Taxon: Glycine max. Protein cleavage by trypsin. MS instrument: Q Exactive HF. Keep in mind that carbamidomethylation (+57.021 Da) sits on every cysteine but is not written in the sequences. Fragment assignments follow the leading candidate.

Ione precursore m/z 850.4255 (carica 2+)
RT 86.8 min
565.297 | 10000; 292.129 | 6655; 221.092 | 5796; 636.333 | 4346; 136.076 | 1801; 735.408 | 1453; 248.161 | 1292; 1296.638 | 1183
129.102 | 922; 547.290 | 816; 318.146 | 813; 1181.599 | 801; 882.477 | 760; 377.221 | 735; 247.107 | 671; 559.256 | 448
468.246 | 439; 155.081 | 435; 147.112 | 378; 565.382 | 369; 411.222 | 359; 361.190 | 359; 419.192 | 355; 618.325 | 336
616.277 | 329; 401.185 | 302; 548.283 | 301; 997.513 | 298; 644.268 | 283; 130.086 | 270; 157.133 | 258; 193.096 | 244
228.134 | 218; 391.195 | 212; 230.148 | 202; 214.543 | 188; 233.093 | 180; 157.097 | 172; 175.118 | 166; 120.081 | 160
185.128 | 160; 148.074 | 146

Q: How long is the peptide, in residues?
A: It has 17 residues.

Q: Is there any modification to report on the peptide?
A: None.

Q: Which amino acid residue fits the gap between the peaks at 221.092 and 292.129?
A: Peak-to-peak difference 71.037; matches alanine (A), residue mass 71.037.

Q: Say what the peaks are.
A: y1 147.112, y2 248.161, y3 411.222, y4 468.246, y5 565.297, y6 636.333, y7 735.408, y8 882.477, y12 1181.599, b2 221.092, b3 292.129, y1-H2O 129.102, y1-NH3 130.086, y2-H2O 230.148, y5-H2O 547.290, y6-H2O 618.325, b6-NH3 559.256, b7-NH3 616.277, a2 193.096, int PG 155.081, int AL-CO 157.133, int AL 185.128, int LN 228.134, int PGY 318.146, int NFV 361.190, int PGYT 419.192, immonium F 120.081, immonium Y 136.076

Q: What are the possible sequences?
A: YGALNGGANFVAPGYTK
Estimated confidence: very high, 99%

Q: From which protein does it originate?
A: Uncharacterized protein (PIP1-7, A0A0R0GAK0), residues 162 to 178 (shared; other genes: 1).